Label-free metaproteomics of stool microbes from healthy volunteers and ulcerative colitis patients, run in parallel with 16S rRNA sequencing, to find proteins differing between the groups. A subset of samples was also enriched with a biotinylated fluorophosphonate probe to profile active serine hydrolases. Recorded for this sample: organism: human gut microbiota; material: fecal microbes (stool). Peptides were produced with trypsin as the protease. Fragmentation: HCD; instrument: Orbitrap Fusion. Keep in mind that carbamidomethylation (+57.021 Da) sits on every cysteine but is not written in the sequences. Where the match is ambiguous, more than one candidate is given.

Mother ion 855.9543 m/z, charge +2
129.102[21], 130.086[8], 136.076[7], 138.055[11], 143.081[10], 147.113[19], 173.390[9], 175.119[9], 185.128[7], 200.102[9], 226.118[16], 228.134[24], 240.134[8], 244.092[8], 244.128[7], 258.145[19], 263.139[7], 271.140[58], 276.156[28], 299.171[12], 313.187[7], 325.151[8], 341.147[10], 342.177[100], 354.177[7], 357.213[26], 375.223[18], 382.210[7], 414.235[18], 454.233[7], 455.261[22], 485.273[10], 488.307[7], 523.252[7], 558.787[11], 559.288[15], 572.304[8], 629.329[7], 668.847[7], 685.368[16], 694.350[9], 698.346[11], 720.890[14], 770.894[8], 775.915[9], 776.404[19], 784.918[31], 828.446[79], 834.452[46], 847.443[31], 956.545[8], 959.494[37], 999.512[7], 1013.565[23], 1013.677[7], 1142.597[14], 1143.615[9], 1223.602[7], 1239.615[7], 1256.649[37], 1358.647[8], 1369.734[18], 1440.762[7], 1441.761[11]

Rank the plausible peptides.
[+43.0058]-VQALNEGKPENIVEK 0.90

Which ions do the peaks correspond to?
y1 (147.113), y2 (276.156), y3 (375.223), y4 (488.307), y7 (828.446), y8 (956.545), y9 (1013.565), y10 (1142.597), y11 (1256.649), y12 (1369.734), y12²⁺ (685.368), y13 (1440.762), y13²⁺ (720.890), y14²⁺ (784.918), b1 (143.081), b2 (271.140), b3 (342.177), b4 (455.261), b6 (698.346), b11 (1223.602), b12²⁺ (668.847), y1-H2O (129.102), y1-NH3 (130.086), y2-H2O (258.145), y3-H2O (357.213), y11-NH3 (1239.615), y14-H2O²⁺ (775.915), y14-NH3²⁺ (776.404), b3-NH3 (325.151), prec-NH3²⁺ (847.443), int(AL) (185.128), int(QA) (200.102), int(LN) (228.134), int(NE) (244.092), int(ALN) (299.171), int(QAL) (313.187), int(PEN) (341.147), int(PENI) (454.233), y13 isotope (1441.761)

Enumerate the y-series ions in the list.
y1, y2, y3, y4, y7, y8, y9, y10, y11, y12, y13 and y14.

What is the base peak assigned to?
The peak at m/z 342.177 is the ion b3, which here means the first 3 residues (VQA), charge 1+.

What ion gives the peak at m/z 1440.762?
The ion at m/z 1440.762 is y13, corresponding to the last 13 residues (ALNEGKPENIVEK), charge 1+.